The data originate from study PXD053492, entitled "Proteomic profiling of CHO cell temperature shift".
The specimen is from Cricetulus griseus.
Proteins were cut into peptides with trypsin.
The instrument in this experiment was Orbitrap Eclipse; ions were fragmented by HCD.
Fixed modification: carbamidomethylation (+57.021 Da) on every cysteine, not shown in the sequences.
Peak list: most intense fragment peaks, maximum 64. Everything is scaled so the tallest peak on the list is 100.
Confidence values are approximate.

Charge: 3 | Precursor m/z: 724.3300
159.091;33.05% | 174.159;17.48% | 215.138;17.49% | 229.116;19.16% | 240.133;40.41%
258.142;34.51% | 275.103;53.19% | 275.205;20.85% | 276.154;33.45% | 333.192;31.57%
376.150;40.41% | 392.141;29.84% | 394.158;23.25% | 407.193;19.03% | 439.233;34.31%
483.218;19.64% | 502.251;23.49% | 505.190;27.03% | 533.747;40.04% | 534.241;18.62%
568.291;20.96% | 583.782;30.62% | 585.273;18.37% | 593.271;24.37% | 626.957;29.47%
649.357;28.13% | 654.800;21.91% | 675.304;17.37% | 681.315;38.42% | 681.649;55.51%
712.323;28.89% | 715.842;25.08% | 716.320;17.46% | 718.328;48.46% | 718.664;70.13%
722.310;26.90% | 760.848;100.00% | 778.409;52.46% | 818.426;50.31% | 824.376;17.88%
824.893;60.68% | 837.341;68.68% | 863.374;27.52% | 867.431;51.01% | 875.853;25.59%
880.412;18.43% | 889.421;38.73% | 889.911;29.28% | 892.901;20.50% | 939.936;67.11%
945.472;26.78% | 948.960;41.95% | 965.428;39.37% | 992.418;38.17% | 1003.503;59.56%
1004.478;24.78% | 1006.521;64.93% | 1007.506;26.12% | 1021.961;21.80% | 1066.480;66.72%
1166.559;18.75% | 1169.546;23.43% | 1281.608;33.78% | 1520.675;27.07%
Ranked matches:
1. [Acetyl]-SYTEKPDEITKDEWMEK [confident, 99%]
Monoisotopic mass: 2169.9776 Da | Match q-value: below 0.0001 | Source protein: GID complex subunit 8 (Gid8, G3HGX7)
Assignments:
W immonium	159.09
internal IT	215.14
y2-H2O	258.14
b2-H2O	275.10
y2	276.15
b3-H2O	376.15
b3	394.16
y3	407.19
y7(2+)	483.22
b4-H2O	505.19
y8(2+)	533.75
y4	593.27
y15(3+)	626.96
y10(2+)	654.80
y16(3+)	681.32
y16(3+)+i	681.65
y11(2+)	712.32
b12-H2O(2+)	716.32
precursor-H2O(3+)	718.33
precursor-NH3(3+)	718.66
y5	722.31
y12(2+)	760.85
y13(2+)	824.89
y6	837.34
b7	863.37
y14-H2O(2+)	880.41
y14(2+)	889.42
y15(2+)	939.94
y7	965.43
b8	992.42
y8	1066.48
y12	1520.68